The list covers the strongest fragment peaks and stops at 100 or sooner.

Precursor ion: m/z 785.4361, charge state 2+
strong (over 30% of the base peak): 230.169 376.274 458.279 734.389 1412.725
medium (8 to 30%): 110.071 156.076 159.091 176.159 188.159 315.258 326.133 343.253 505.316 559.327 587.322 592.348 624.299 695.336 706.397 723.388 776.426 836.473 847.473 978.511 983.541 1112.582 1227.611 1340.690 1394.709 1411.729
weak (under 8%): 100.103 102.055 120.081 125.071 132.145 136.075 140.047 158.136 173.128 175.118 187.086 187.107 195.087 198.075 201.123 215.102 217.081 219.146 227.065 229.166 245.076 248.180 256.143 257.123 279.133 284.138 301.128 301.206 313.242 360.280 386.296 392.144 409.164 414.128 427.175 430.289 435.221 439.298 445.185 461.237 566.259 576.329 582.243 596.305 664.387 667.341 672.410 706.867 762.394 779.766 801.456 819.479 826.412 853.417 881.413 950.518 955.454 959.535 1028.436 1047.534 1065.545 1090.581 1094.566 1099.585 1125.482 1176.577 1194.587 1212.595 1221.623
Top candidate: (tmt)-LDEFIMSEK(tmt)
How sure: confident, 99%
Mods: a TMT 6/10/11-plex tag on the N-terminus and a TMT 6/10/11-plex tag on K9; Precursor error: +3.2 ppm; Matched intensity: 58%; Backbone bonds with an ion: 8 of 8; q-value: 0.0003; From protein: PEP5/VPS11 N-terminal domain-containing protein (NEMVEDRAFT_v1g208259, A7S846); Location: 409-417; Protein's organism: Nematostella vectensis; Residues the ladder does not order: none
What each peak is: [(102.055, "immonium E"), (120.081, "immonium F"), (217.081, "int SE"), (227.065, "int DE-H2O"), (230.169, "intact tag"), (245.076, "int DE"), (315.258, "a(1)"), (343.253, "b(1)"), (376.274, "y(1)"), (392.144, "int DEF"), (430.289, "a(2)"), (458.279, "b(2)"), (505.316, "y(2)"), (559.327, "a(3)"), (587.322, "b(3)"), (592.348, "y(3)"), (706.397, "a(4)"), (723.388, "y(4)"), (734.389, "b(4)"), (776.426, "precursor-H2O²⁺"), (819.479, "a(5)"), (836.473, "y(5)"), (847.473, "b(5)"), (950.518, "a(6)"), (978.511, "b(6)"), (983.541, "y(6)"), (1047.534, "b(7)-H2O"), (1065.545, "b(7)"), (1094.566, "y(7)-H2O"), (1112.582, "y(7)"), (1176.577, "b(8)-H2O"), (1194.587, "b(8)"), (1227.611, "y(8)")]

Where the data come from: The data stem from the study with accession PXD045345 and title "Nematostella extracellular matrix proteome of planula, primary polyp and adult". The sample comes from Nematostella vectensis. Sample details: material: decellularized mesoglea (extracellular matrix). Protease for the digest: trypsin. Mass spectrometer used: Q Exactive.